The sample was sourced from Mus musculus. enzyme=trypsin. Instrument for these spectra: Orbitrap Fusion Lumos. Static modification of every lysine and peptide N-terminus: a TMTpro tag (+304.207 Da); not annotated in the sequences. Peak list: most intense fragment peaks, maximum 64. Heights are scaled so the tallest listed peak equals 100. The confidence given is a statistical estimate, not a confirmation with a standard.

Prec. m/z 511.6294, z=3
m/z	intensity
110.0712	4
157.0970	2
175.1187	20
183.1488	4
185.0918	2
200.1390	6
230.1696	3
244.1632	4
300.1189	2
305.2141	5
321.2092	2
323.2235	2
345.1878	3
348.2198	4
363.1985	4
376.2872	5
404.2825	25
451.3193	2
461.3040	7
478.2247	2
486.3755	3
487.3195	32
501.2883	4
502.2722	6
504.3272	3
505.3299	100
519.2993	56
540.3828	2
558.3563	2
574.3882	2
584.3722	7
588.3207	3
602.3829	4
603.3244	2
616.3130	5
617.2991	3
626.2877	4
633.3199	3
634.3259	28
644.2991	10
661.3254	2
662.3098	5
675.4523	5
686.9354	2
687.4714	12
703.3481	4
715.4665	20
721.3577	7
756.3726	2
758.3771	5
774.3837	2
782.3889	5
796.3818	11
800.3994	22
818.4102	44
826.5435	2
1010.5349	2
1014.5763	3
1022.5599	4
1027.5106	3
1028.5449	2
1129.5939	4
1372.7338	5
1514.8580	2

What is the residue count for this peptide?
Peptide length = 11 residues.

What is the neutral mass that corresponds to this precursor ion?
Neutral mass = 3 × (m/z − 1.00728) = 1531.866 Da.

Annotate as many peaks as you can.
175.1187 y1 | 519.2993 y4 | 634.3259 y5 | 721.3577 y6 | 818.4102 y7 | 1028.5449 y9 | 1129.5939 y10 | 404.2825 b1 | 505.3299 b2 | 602.3829 b3 | 715.4665 b4 | 1014.5763 b7 | 501.2883 y4-H2O | 502.2722 y4-NH3 | 616.3130 y5-H2O | 617.2991 y5-NH3 | 703.3481 y6-H2O | 800.3994 y7-H2O | 1010.5349 y9-H2O | 487.3195 b2-H2O | 584.3722 b3-H2O | 376.2872 a1 | 574.3882 a3 | 687.4714 a4 | 157.0970 int. PS-CO | 185.0918 int. PS | 300.1189 int. PSD | 345.1878 int. STR | 644.2991 int. PSDSTR | 305.2141 tag ion

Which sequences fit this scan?
- VTPIPSDSTRR (confidence 99%)

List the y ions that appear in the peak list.
y1, y4, y5, y6, y7, y9 and y10.

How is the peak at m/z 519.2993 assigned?
The annotation at m/z 519.2993 is y4, which stands for the last 4 residues (STRR), charge 1+.